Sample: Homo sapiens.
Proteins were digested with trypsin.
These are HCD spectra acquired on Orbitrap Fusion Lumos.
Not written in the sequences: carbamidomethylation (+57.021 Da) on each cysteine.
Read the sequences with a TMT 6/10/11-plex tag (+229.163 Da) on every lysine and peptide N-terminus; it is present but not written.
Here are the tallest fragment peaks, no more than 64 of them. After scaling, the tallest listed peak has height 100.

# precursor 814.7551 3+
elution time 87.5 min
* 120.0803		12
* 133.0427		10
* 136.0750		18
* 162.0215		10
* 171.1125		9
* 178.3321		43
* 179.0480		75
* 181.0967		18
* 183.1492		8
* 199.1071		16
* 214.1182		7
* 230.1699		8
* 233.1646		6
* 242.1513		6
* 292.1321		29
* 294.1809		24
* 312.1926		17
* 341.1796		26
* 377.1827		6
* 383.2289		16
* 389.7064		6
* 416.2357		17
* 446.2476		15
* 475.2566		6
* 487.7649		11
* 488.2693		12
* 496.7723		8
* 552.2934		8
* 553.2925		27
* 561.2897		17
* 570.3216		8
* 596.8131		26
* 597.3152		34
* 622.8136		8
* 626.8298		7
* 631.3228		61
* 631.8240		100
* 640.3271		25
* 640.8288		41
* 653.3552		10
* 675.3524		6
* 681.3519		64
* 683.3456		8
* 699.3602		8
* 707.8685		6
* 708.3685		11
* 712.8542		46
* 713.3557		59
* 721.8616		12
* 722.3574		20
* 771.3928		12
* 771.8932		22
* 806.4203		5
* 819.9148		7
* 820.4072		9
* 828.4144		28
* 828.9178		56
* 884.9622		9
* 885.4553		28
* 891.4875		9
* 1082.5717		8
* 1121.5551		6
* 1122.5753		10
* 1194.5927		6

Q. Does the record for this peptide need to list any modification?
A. No, nothing to report.

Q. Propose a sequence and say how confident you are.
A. ADHQPLTEASYVNLPTIALC [99%]

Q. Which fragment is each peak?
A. 133.0427 = imm C(cam) | 136.0750 = imm Y | 171.1125 = PT-CO internal | 179.0480 = y1 | 181.0967 = PT-H2O internal | 199.1071 = PT internal | 214.1182 = VN internal | 230.1699 = whole tag | 292.1321 = y2 | 294.1809 = PLT-H2O internal | 312.1926 = PLT internal | 341.1796 = b4^2 | 377.1827 = YVN internal | 383.2289 = PTIA internal | 389.7064 = b5^2 | 416.2357 = b2 | 446.2476 = b6^2 | 487.7649 = b7-H2O^2 | 488.2693 = b7-H2O^2 iso1 | 496.7723 = b7^2 | 553.2925 = b3 | 561.2897 = b8^2 | 596.8131 = b9^2 | 597.3152 = b9^2 iso1 | 631.3228 = b10-H2O^2 | 640.3271 = b10^2 | 653.3552 = a4 | 681.3519 = b4 | 712.8542 = b11-H2O^2 | 713.3557 = b11-H2O^2 iso1 | 721.8616 = b11^2 | 722.3574 = b11^2 iso1 | 771.3928 = b12^2 | 828.4144 = b13^2 | 884.9622 = b14^2 | 891.4875 = b6

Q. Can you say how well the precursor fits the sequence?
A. Error in ppm: -1.2 (calculated m/z 814.7561).